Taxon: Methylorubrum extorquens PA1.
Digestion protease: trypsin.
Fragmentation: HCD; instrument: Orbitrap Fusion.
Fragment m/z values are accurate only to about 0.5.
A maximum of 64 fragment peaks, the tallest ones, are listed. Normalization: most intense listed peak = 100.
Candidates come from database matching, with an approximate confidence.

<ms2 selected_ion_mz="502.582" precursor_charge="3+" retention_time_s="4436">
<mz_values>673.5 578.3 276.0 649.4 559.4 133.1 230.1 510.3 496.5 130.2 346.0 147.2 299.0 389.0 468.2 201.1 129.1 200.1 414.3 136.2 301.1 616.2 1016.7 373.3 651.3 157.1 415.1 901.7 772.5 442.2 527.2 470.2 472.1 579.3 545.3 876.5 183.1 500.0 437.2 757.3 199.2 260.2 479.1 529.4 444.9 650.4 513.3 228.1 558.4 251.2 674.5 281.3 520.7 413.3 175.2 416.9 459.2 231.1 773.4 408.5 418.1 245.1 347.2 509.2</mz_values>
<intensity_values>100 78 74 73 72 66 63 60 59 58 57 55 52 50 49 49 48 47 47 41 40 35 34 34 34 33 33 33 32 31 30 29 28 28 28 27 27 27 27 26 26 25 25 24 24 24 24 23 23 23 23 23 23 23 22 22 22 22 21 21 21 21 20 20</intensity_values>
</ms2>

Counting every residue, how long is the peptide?
The peptide has 12 residues.

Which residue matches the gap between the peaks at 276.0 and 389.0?
The interval measures 113.0 and matches leucine or isoleucine (L/I), residue mass 113.1.

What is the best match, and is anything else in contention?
{"C[Carbamidomethyl]DLTDEVYHLIK": "99%"}

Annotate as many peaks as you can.
129.1 y1-H2O | 133.1 a1 | 136.2 imm. Y | 147.2 y1 | 260.2 y2 | 276.0 b2 | 373.3 y3 | 389.0 b3 | 408.5 b7-H2O^2 | 472.1 b4-H2O | 500.0 y8-H2O^2 | 509.2 y8^2 | 510.3 y4 | 558.4 b9-H2O^2 | 559.4 y9^2 | 616.2 y10^2 | 673.5 y5 or y11^2 | 772.5 y6 | 901.7 y7 | 1016.7 y8

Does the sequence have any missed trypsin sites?
The peptide contains none.